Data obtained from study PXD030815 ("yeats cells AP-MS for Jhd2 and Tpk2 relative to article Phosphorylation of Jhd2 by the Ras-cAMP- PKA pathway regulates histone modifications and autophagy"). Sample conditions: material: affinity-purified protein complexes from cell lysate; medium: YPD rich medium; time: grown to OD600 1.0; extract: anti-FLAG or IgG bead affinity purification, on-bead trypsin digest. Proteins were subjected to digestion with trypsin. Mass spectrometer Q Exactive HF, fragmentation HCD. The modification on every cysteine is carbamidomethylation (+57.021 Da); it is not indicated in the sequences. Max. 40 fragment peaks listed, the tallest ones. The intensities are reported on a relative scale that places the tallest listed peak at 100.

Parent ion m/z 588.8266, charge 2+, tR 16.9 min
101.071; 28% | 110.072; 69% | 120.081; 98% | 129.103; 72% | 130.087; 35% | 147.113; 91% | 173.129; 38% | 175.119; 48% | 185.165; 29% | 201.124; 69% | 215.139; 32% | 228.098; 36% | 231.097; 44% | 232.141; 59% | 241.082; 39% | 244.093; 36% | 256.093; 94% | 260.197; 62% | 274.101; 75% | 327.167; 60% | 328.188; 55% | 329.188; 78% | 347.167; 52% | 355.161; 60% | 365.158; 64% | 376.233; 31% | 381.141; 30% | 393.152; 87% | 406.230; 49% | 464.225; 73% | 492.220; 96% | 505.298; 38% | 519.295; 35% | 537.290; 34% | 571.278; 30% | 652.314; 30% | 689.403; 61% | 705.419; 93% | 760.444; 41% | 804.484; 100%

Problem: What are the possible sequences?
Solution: DGTVVTVVSTAK - secure

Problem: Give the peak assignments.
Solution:
mz,ion
129.10,y1-H2O
130.09,y1-NH3
147.11,y1
201.12,y2-NH3
256.09,b3-H2O
274.10,b3
355.16,b4-H2O
406.23,y4
505.30,y5
705.42,y7
804.48,y8

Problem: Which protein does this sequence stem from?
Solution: Large ribosomal subunit protein eL22A (RPL22A, P05749), residues 59 to 70.